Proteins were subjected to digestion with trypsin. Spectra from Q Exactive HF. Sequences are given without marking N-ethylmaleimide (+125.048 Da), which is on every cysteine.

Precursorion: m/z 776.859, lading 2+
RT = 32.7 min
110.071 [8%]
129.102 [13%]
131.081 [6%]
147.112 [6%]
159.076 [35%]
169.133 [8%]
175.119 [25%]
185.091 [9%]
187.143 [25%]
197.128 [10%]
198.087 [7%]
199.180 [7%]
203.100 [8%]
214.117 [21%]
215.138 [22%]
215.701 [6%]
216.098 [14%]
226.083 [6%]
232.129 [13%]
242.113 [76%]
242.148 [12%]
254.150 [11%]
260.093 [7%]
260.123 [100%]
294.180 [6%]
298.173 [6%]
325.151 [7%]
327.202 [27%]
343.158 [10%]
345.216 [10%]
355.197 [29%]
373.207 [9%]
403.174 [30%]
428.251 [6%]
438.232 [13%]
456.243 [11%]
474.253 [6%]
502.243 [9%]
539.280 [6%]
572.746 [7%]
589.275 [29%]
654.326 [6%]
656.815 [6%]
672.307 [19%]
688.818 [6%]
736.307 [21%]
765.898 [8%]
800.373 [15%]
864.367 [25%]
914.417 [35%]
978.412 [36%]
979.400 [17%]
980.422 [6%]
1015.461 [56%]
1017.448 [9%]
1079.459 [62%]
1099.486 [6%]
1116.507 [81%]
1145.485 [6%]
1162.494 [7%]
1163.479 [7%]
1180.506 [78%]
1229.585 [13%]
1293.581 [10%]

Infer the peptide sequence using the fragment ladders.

Neutral mass 1551.703 Da (precursor m/z 776.859, 2+).

The y series goes from the C-terminus, and its starting value is water plus a proton (19.018):
y1 175.119: +156.101 = R
y2 403.174: +228.055 = C(+125.05)
y3 502.243: +99.069 = V
y4 589.275: +87.032 = S
y5 736.307: +147.032 = M(+15.99)
y6 864.367: +128.060 = Q
y7 978.412: +114.045 = N
y8 1079.459: +101.047 = T
y9 1180.506: +101.047 = T
y10 1293.581: +113.075 = L/I
The last y ion falls 259.13 short of MH+, which corresponds to a gap, perhaps K + M

b ions: N-terminus first, starting mass one proton (1.007):
b2 159.076: +158.069 = a gap, perhaps A + S, or G + T
b3 260.123: +101.047 = T
b4 373.207: +113.084 = L/I
b5 474.253: +101.046 = T

These singly charged ions give only part of the sequence: [158.069 Da]TLTTNQM[+15.9949]SVCR. Any L could be I.

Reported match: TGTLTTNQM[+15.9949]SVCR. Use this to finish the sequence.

158.069: TG, 158.069 by calculation
The whole peptide comes to 1551.702 Da, against 1551.703 measured.

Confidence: 99%
Peak labels: y1 = 175.119, y2 = 403.174, y3 = 502.243, y4 = 589.275, y5 = 736.307, y6 = 864.367, y7 = 978.412, y8 = 1079.459, y9 = 1180.506, y10 = 1293.581, b2 = 159.076, b3 = 260.123, b4 = 373.207, b5 = 474.253, y5-CH4SO = 672.307, y7-CH4SO = 914.417, y8-CH4SO = 1015.461, y9-CH4SO = 1116.507, y9-H2O = 1162.494, y9-NH3 = 1163.479, y10-CH4SO = 1229.585, y11-H2O 2+ = 688.818, b3-H2O = 242.113, b4-H2O = 355.197, b5-H2O = 456.243, b8-NH3 = 800.373, a2 = 131.081, a3 = 232.129, TT-H2O internal = 185.091, TL-CO internal = 187.143, TL-H2O internal = 197.128, TN-H2O internal = 198.087, TT internal = 203.100, TL internal = 215.138, TN internal = 216.098